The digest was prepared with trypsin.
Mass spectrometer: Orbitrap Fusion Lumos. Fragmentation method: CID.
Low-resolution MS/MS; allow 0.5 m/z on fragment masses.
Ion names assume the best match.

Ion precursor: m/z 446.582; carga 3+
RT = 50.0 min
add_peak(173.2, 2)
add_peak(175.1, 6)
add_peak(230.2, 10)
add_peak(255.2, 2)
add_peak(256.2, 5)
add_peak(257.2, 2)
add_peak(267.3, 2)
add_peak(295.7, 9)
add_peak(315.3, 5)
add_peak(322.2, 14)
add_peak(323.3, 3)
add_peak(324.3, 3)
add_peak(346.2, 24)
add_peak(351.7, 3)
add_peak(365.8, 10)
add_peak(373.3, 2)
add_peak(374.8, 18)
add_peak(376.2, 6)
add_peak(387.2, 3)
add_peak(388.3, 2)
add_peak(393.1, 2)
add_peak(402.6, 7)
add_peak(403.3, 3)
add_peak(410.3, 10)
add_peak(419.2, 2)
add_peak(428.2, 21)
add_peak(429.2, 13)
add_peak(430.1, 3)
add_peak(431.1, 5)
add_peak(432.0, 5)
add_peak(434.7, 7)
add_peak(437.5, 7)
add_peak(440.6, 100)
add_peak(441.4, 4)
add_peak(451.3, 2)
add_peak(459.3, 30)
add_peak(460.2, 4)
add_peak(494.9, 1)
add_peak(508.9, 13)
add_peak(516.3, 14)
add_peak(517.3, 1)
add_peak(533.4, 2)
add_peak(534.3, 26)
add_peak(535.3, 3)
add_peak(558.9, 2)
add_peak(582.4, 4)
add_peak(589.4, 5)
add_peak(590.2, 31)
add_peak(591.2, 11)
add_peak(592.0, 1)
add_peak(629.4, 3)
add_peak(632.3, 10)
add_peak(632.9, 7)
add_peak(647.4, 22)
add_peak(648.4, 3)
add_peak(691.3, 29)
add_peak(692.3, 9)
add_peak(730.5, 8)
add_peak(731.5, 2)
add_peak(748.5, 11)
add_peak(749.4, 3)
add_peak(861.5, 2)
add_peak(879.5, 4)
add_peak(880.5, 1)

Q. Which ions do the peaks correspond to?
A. 175.1 = y1+, 322.2 = y2+, 459.3 = y3+, 230.2 = y3++, 590.2 = y4+, 295.7 = y4++, 691.3 = y5+, 346.2 = y5++, 376.2 = b1+, 534.3 = b3+, 647.4 = b4+, 748.5 = b5+, 374.8 = b5++, 879.5 = b6+, 508.9 = b7++, 582.4 = b8++, 516.3 = b3-H2O+, 629.4 = b4-H2O+, 730.5 = b5-H2O+, 365.8 = b5-H2O++, 460.2 = y3+ isotope, 517.3 = b3-H2O+ isotope, 535.3 = b3+ isotope, 591.2 = y4+ isotope, 648.4 = b4+ isotope, 692.3 = y5+ isotope, 731.5 = b5-H2O+ isotope, 749.4 = b5+ isotope, 880.5 = b6+ isotope

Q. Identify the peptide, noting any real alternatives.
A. [TMTpro]-AASLTMHFR
Probability: 99%

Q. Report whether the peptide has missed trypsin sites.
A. There are none.